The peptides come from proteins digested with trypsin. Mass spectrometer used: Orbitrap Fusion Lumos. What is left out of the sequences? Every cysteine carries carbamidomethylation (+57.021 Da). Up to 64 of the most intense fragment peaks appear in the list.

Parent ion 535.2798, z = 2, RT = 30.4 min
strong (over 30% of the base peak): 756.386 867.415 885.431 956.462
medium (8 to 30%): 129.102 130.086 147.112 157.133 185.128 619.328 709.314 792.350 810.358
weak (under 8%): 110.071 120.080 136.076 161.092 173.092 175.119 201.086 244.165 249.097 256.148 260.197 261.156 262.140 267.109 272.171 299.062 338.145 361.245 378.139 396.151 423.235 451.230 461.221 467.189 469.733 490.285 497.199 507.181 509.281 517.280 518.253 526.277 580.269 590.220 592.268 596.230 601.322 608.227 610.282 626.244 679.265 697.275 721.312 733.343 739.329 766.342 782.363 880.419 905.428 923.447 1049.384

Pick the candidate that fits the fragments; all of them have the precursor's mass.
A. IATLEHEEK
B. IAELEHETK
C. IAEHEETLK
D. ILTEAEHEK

Answer: C
A count of matched b and y ions gives 5 for A, 6 for B, 14 for C and 3 for D.

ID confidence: confident
Assignments: imm(H) at 110.071, y1-H2O at 129.102, y1-NH3 at 130.086, y1 at 147.112, a2 at 157.133, int. AE-CO at 173.092, b2 at 185.128, int. AE at 201.086, int. EH-H2O at 249.097, y2 at 260.197, int. EH at 267.109, int. AEH at 338.145, y3 at 361.245, int. EHE-H2O at 378.139, int. EHE at 396.151, a4 at 423.235, b4 at 451.230, int. AEHE at 467.189, y8-H2O 2+ at 469.733, y4 at 490.285, int. HEET at 497.199, prec-H2O 2+ at 526.277, b5 at 580.269, y5-H2O at 601.322, y5 at 619.328, b6 at 709.314, y6 at 756.386, a7 at 782.363, b7-H2O at 792.350, b7 at 810.358, y7-H2O at 867.415, y7 at 885.431, b8-H2O at 905.428, b8 at 923.447, y8 at 956.462